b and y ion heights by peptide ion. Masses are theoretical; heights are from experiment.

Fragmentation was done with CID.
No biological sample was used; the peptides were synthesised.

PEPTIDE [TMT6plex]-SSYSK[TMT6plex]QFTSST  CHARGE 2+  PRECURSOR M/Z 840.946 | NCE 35
317.202  7 = b1
404.234  7 = b2
506.297  14 = b5^2+
557.801  4 = y8^2+
570.327  39 = b6^2+
639.332  4 = y9^2+
643.861  54 = b7^2+
654.330  7 = b4
694.385  100 = b8^2+
737.901  75 = b9^2+
781.417  100 = b10^2+
1011.588  14 = b5
1027.562  14 = y7
1139.646  7 = b6
1277.657  7 = y9
1286.714  7 = b7
1364.690  11 = y10

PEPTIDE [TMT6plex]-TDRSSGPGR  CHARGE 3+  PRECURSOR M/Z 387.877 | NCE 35
165.100  4 = y3^2+
175.119  11 = y1
232.140  3 = y2
237.127  2 = y5^2+
280.643  2 = y6^2+
301.677  36 = b3^2+
329.193  18 = y3
331.218  7 = b1
345.193  8 = b4^2+
358.694  100 = y7^2+
388.709  1 = b5^2+
416.207  3 = y8^2+
417.219  24 = b6^2+
446.245  53 = b2
465.746  5 = b7^2+
473.247  21 = y5
494.256  55 = b8^2+
560.279  17 = y6

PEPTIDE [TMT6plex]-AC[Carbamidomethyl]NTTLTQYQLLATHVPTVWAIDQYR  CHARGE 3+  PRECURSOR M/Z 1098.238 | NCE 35
466.241  5 = y3
581.268  3 = y4
624.822  3 = y10^2+
676.329  5 = b4
694.352  3 = y5
742.886  3 = y12^2+
765.389  5 = y6
777.376  8 = b5
828.928  3 = y14^2+
885.470  3 = y15^2+
890.460  16 = b6
942.012  5 = y16^2+
951.468  22 = y7
973.504  24 = b15^2+
991.508  11 = b7
1006.042  3 = y17^2+
1023.038  27 = b16^2+
1050.537  5 = y8
1071.564  8 = b17^2+
1119.567  11 = b8
1122.088  3 = b18^2+
1151.584  3 = y9
1171.622  5 = b19^2+
1248.637  100 = y10
1264.662  5 = b20^2+
1282.630  5 = b9
1347.706  19 = y11
1356.723  3 = b22^2+
1410.688  5 = b10
1414.236  8 = b23^2+
1484.765  11 = y12
1496.753  3 = y25^2+
1523.773  5 = b11
1585.812  8 = y13
1636.857  5 = b12
1656.849  5 = y14
1707.894  5 = b13
1808.941  5 = b14

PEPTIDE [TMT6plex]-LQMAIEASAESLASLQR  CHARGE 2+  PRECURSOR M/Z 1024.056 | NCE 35
303.178  1 = y2
343.254  28 = b1
416.262  8 = y3
452.248  3 = y8^2+
471.313  44 = b2
487.767  8 = y9^2+
503.294  10 = y4
531.283  2 = y10^2+
574.331  44 = y5
602.353  45 = b3
631.323  4 = y12^2+
673.390  100 = b4
687.415  13 = y6
723.383  10 = y14^2+
774.447  54 = y7
786.474  66 = b5
788.904  12 = y15^2+
852.933  15 = y16^2+
903.489  29 = y8
915.517  85 = b6
974.527  40 = y9
986.554  61 = b7
1061.559  45 = y10
1073.586  29 = b8
1132.596  77 = y11
1144.623  10 = b9
1261.638  80 = y12
1273.666  29 = b10
1360.698  13 = b11
1374.722  65 = y13
1445.759  54 = y14
1473.782  12 = b12
1544.819  15 = b13
1576.800  34 = y15
1631.851  5 = b14
1704.859  42 = y16
1744.935  2 = b15
1872.994  12 = b16

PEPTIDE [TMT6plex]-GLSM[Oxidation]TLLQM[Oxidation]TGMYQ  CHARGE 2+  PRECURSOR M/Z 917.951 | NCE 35
287.192  2 = b1
310.140  19 = y2
400.276  6 = b2
441.180  5 = y3
487.308  6 = b3
498.202  5 = y4
599.249  18 = y5
634.343  16 = b4
735.391  11 = b5
746.285  31 = y6
848.475  63 = b6
874.343  64 = y7
961.559  100 = b7
987.427  42 = y8
1089.618  61 = b8
1100.511  6 = y9
1201.559  5 = y10
1236.653  29 = b9
1337.701  16 = b10
1348.595  5 = y11
1394.722  8 = b11
1435.627  8 = y12
1525.763  53 = b12
1688.826  11 = b13

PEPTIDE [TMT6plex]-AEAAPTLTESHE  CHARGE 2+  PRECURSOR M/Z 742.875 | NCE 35
285.119  44 = y2
301.207  10 = b1
358.167  1 = y6^2+
372.151  35 = y3
408.690  4 = y7^2+
430.250  30 = b2
457.217  3 = y8^2+
501.194  41 = y4
528.254  5 = y10^2+
572.324  100 = b4
592.775  10 = y11^2+
602.242  35 = y5
669.377  96 = b5
715.326  16 = y6
770.425  22 = b6
816.373  3 = y7
883.509  28 = b7
913.426  15 = y8
984.463  19 = y9
1055.500  6 = y10
1113.599  24 = b9
1184.543  30 = y11
1200.631  30 = b10

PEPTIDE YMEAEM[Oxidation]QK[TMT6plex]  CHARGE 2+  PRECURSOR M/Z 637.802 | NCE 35
295.111  29 = b2
376.276  100 = y1
390.710  9 = y4^2+
424.154  36 = b3
426.228  14 = y5^2+
490.750  72 = y6^2+
495.191  29 = b4
504.334  78 = y2
556.270  16 = y7^2+
651.370  77 = y3
771.269  23 = b6
780.412  61 = y4
851.449  68 = y5
899.327  35 = b7
980.492  29 = y6

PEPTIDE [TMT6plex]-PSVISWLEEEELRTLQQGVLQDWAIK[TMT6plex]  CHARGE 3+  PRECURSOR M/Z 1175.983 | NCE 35
376.276  16 = y1
414.255  9 = b2
489.360  16 = y2
495.285  4 = y6^2+
513.323  13 = b3
560.397  11 = y3
601.361  1 = y8^2+
626.407  17 = b4
629.871  1 = y9^2+
713.440  11 = b5
746.476  83 = y4
814.472  3 = y12^2+
861.503  14 = y5
864.996  1 = y13^2+
899.519  18 = b6
943.047  5 = y14^2+
950.007  1 = b14^2+
989.562  17 = y6
999.589  51 = y15^2+
1006.549  11 = b15^2+
1012.603  13 = b7
1064.110  20 = y16^2+
1070.578  20 = b16^2+
1102.646  25 = y7
1128.631  14 = y17^2+
1134.607  30 = b17^2+
1141.646  20 = b8
1163.118  7 = b18^2+
1193.152  14 = y18^2+
1201.714  4 = y8
1212.652  38 = b19^2+
1257.674  14 = y19^2+
1258.736  14 = y9
1269.194  22 = b20^2+
1270.688  18 = b9
1314.216  12 = y20^2+
1333.224  30 = b21^2+
1386.794  7 = y10
1390.737  100 = b22^2+
1399.731  14 = b10
1407.255  18 = y21^2+
1450.771  51 = y22^2+
1483.777  29 = b23^2+
1507.313  53 = y23^2+
1514.853  7 = y11
1519.295  24 = b24^2+
1528.773  21 = b11
1556.848  14 = y24^2+
1575.837  57 = b25^2+
1600.364  12 = y25^2+
1627.937  4 = y12
1641.857  13 = b12
1728.985  7 = y13
1797.958  4 = b13
1885.086  3 = y14

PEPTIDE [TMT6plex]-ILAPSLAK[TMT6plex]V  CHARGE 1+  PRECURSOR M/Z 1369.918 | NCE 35
456.338  8 = b2
475.344  7 = y2
527.375  22 = b3
546.381  7 = y3
624.428  1 = b4
659.465  7 = y4
711.460  4 = b5
746.497  3 = y5
824.544  17 = b6
843.550  100 = y6
895.581  19 = b7
914.587  37 = y7
1027.671  43 = y8
1252.839  80 = b8

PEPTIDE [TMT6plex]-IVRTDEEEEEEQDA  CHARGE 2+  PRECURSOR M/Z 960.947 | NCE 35
343.254  2 = b1
442.323  1 = b2
536.795  3 = b7^2+
598.424  1 = b3
601.317  7 = b8^2+
665.838  10 = b9^2+
699.471  2 = b4
720.268  1 = y6
730.359  17 = b10^2+
740.290  1 = y12^2+
789.824  1 = y13^2+
794.881  26 = b11^2+
814.498  19 = b5
849.311  2 = y7
858.910  16 = b12^2+
916.423  100 = b13^2+
943.541  25 = b6
1072.584  3 = b7
1107.396  1 = y9
1201.626  5 = b8
1330.669  4 = b9
1459.711  4 = b10
1578.640  1 = y13
1588.754  5 = b11

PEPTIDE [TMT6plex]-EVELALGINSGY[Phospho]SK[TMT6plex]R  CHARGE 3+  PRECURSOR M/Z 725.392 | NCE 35
266.692  2 = y2^2+
310.208  5 = y3^2+
359.213  30 = b1
431.723  3 = y4^2+
458.281  17 = b2
460.234  11 = y5^2+
503.750  30 = y6^2+
532.377  7 = y2
560.771  31 = y7^2+
587.324  60 = b3
617.313  24 = y8^2+
619.409  12 = y3
645.824  73 = y9^2+
700.408  70 = b4
702.366  65 = y10^2+
737.884  24 = y11^2+
771.445  100 = b5
794.427  41 = y12^2+
858.948  15 = y13^2+
862.439  5 = y4
884.529  49 = b6
908.482  51 = y14^2+
919.460  17 = y5
941.551  79 = b7
1000.529  74 = b14^2+
1006.492  17 = y6
1054.635  26 = b8
1120.535  24 = y7
1168.677  10 = b9
1233.619  2 = y8
1255.710  4 = b10
1290.641  11 = y9
1403.724  2 = y10
1474.762  1 = y11
1642.793  1 = b13